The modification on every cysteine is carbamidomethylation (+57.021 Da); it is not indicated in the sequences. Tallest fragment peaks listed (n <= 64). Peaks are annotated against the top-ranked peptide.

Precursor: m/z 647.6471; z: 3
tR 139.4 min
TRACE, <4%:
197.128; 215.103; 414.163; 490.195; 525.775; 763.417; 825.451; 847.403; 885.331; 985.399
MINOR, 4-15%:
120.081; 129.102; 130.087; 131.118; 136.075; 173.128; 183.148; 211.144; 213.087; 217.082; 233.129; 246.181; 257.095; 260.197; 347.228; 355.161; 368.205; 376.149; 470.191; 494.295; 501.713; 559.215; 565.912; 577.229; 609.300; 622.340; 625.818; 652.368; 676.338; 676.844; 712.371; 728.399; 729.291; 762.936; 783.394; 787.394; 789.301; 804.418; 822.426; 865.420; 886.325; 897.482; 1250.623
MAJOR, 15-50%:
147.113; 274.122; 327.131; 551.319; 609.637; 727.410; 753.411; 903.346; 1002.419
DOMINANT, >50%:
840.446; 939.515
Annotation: 120.08 [imm. F]; 129.10 [y1-H2O]; 130.09 [y1-NH3]; 147.11 [y1]; 213.09 [int. PD]; 217.08 [int. SE]; 260.20 [y2]; 274.12 [b2]; 327.13 [int. PDN]; 347.23 [y3]; 368.21 [y7-H2O 2+]; 414.16 [int. SPDN]; 490.20 [b4]; 494.30 [y4]; 551.32 [y5]; 559.22 [b5-H2O]; 577.23 [b5]; 625.82 [y12-NH3 2+]; 652.37 [y6]; 753.41 [y7]; 789.30 [b7]; 840.45 [y8]; 886.33 [b8-NH3]; 903.35 [b8]; 939.52 [y9]; 985.40 [b9-NH3]; 1002.42 [b9]; 1250.62 [y12-NH3]
Candidate: LCSESPDNVVSTTGFSIK [0.99]
Calculated mass: 1939.9197 Da
Precursor mass error: -0.1 ppm
Explained intensity: 64%
Bond coverage: 14 of 17
Protein: ADP-ribosylation factor-like protein 15 (ARL15, Q9NXU5)
Residues: 52-69
Protein's organism: Homo sapiens
Observed mass: 1939.919 Da
Residues the ladder does not order: L1-C2, S3-E4, P6-D7

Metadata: The sample under study is from Homo sapiens. Recorded for this sample: material: colorectal tissue, microdissected cells (FFPE); clinical group: normal mucosa. The protease used was trypsin. Frag. method: HCD.